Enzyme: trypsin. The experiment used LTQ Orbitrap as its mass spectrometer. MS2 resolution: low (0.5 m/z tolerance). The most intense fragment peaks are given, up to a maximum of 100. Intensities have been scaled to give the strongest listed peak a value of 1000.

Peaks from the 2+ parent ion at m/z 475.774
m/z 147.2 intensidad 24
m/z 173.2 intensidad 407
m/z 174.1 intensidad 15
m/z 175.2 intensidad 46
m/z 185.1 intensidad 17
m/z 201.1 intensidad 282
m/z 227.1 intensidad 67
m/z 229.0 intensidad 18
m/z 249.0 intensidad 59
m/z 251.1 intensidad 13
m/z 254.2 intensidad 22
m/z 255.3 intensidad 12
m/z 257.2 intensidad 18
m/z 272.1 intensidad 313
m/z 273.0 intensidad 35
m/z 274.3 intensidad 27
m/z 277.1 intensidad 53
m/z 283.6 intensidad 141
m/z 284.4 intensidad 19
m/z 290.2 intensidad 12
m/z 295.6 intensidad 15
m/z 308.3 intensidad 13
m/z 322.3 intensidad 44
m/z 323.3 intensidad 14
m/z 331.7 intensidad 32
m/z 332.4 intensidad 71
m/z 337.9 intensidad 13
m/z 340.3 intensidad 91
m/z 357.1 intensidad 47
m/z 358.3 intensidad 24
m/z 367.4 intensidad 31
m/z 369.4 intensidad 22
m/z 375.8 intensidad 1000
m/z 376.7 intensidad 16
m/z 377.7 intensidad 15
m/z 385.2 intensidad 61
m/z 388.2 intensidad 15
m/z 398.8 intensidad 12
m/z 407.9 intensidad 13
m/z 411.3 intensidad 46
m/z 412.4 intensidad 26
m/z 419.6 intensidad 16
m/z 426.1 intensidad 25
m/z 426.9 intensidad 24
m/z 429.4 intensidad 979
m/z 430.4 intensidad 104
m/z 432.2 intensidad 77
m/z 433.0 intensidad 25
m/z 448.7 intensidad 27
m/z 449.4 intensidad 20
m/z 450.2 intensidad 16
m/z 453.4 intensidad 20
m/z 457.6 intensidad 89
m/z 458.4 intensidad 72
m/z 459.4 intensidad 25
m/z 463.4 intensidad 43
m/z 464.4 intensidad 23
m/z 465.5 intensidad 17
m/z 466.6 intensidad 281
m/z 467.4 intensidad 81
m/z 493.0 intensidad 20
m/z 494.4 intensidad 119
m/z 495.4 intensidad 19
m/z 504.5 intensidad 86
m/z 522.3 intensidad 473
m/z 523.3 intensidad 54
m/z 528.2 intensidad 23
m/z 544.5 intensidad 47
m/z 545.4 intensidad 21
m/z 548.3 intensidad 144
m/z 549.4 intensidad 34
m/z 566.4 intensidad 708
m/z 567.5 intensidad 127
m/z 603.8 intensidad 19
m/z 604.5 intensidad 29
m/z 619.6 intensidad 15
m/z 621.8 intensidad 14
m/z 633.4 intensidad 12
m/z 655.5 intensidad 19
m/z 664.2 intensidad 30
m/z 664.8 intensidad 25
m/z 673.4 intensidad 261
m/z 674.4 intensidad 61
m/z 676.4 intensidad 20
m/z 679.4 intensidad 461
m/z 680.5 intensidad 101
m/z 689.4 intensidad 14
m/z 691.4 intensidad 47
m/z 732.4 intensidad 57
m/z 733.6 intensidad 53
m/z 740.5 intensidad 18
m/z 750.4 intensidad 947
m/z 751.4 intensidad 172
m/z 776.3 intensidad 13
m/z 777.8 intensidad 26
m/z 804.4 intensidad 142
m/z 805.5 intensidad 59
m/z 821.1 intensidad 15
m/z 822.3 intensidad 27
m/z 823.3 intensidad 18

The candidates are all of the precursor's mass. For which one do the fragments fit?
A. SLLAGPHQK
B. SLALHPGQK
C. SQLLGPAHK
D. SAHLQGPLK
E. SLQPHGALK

SLALHPGQK, choice B. Looking at matched b and y ions, we get 12 for A, 17 for B, 6 for C, 7 for D and 10 for E.

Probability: 99%
Peak identities: 147.2 y1, 429.4 y4, 566.4 y5, 283.6 y5++, 679.4 y6, 340.3 y6++, 750.4 y7, 375.8 y7++, 201.1 b2, 272.1 b3, 385.2 b4, 522.3 b5, 804.4 b8, 548.3 y5-H2O, 254.2 b3-H2O, 504.5 b5-H2O, 173.2 a2, 494.4 a5, 466.6 prec-H2O++, 430.4 y4 13C, 523.3 b5 13C, 567.5 y5 13C, 680.5 y6 13C, 751.4 y7 13C, 805.5 b8 13C